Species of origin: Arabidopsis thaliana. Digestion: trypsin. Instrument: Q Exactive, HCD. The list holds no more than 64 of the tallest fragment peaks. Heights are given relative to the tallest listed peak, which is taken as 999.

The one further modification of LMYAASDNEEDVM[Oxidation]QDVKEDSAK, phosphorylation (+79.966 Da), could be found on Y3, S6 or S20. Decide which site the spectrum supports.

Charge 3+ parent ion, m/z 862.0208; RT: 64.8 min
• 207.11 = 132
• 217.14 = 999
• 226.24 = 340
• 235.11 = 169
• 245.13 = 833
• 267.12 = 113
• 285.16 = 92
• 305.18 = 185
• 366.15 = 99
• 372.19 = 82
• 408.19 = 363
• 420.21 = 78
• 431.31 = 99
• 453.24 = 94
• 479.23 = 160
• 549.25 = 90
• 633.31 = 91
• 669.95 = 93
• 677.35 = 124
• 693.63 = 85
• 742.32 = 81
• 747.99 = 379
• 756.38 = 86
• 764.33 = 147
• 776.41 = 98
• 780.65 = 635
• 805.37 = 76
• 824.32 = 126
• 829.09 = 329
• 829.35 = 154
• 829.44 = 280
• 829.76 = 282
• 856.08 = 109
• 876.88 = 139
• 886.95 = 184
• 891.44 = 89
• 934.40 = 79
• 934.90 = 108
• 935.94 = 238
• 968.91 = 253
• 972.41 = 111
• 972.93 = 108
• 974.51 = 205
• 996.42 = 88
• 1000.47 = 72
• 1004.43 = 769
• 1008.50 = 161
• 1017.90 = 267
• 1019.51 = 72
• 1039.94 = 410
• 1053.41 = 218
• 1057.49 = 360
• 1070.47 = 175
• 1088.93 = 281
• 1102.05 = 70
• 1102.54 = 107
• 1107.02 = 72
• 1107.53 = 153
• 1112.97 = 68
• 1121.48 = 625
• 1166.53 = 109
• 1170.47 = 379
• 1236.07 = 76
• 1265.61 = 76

Putting the modification on S6 matches b3 at 408.19, y17 2+ at 1017.90 and y19 2+ at 1088.93; putting it on Y3 does not. Ion evidence (y3 at 305.18, y6 at 677.35 and y15 2+ at 876.88) fits S6, not S20. The site is S6, that is, LMYAAS[Phospho]DNEEDVM[Oxidation]QDVKEDSAK.

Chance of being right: 99%
Explained peaks: 305.18 -> y3, 420.21 -> y4, 549.25 -> y5, 677.35 -> y6, 776.41 -> y7, 891.44 -> y8, 1019.51 -> y9, 1166.53 -> y10, 1265.61 -> y11, 633.31 -> y11 2+, 876.88 -> y15 2+, 934.40 -> y16 2+, 1017.90 -> y17 2+, 1053.41 -> y18 2+, 1088.93 -> y19 2+, 1170.47 -> y20 2+, 780.65 -> y20 3+, 824.32 -> y21 3+, 245.13 -> b2, 408.19 -> b3, 479.23 -> b4, 1102.54 -> y10-CH4SO, 968.91 -> y17-H3PO4 2+, 1004.43 -> y18-H3PO4 2+, 1039.94 -> y19-H3PO4 2+, 1121.48 -> y20-H3PO4 2+, 217.14 -> a2, 207.11 -> YA-CO internal, 235.11 -> YA internal, 366.15 -> MYA internal, 934.90 -> y16 2+ iso1